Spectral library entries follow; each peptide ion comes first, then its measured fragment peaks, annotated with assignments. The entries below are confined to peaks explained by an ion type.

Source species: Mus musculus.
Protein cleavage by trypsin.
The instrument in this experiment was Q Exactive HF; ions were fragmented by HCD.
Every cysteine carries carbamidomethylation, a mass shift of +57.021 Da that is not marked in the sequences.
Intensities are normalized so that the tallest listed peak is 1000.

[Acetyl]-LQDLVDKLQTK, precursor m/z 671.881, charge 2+
101.071=144 [immonium Q]  128.107=945 [a1+]  129.102=679 [y1-H2O+]  130.086=195 [y1-NH3+]  147.112=281 [y1+]
201.123=150 [internal DL-CO]  229.119=84 [internal DL]  230.149=109 [y2-H2O+]  242.149=187 [internal LQ]  244.092=214 [internal QD]
244.130=76 [internal DK]  248.160=279 [y2+]  256.164=113 [a2+]  266.149=432 [b2-H2O+]  284.161=326 [b2+]
357.176=222 [internal QDL]  358.210=83 [y3-H2O+]  359.193=82 [y3-NH3+]  376.218=168 [y3+]  381.177=257 [b3-H2O+]
382.161=86 [b3-NH3+]  399.187=519 [b3+]  416.252=68 [y7++]  472.790=64 [y8++]  484.277=81 [b8++]
489.302=229 [y4+]  494.258=109 [b4-H2O+]  512.275=176 [b4+]  594.333=92 [y10++]  617.396=257 [y5+]
662.877=652 [precursor-H2O++]  732.424=523 [y6+]  831.492=465 [y7+]  836.446=113 [b7-H2O+]  944.579=338 [y8+]
1041.586=105 [y9-H2O+]  1059.601=1000 [y9+]  1170.640=114 [y10-NH3+]  1187.650=76 [y10+]
Probability correct: 85%